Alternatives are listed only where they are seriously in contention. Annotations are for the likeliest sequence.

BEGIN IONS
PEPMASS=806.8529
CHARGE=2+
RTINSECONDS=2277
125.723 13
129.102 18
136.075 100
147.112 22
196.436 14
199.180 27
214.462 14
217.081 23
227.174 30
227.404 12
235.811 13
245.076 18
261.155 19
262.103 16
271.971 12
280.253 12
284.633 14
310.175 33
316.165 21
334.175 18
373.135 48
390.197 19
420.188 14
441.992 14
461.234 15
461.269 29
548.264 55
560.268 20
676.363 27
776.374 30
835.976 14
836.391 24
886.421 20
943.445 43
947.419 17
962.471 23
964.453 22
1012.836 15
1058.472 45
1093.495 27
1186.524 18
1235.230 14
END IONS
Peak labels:
ion	m/z
y1 +K	147.11
y2 +N	261.16
y4 +SL	461.27
y6 +SQ	676.36
y7 +C[Carbamidomethyl]	836.39
y8 +Q	964.45
y9 +E	1093.50
b2 +DE	245.08
b3 +Q	373.14
y1-H2O	129.10
y8-NH3	947.42
a2	217.08
Ranking:
#1 DEQFEQC[Carbamidomethyl]SQSLNK | 99%
Mods: carbamidomethylation on C7
Precursor mass error: +4.8 ppm
Backbone bonds with an ion: 9 of 12
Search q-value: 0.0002
Taxon: Sparus aurata
Stretches of unproven order: D1-E2, S8-Q9, S10-L11

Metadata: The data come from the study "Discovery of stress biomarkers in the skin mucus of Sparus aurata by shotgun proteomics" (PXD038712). The sample was taken from Sparus aurata. Experimental condition: material: skin mucus; treatment: hypoxia. Proteolytic enzyme: trypsin. Instrument: Q Exactive.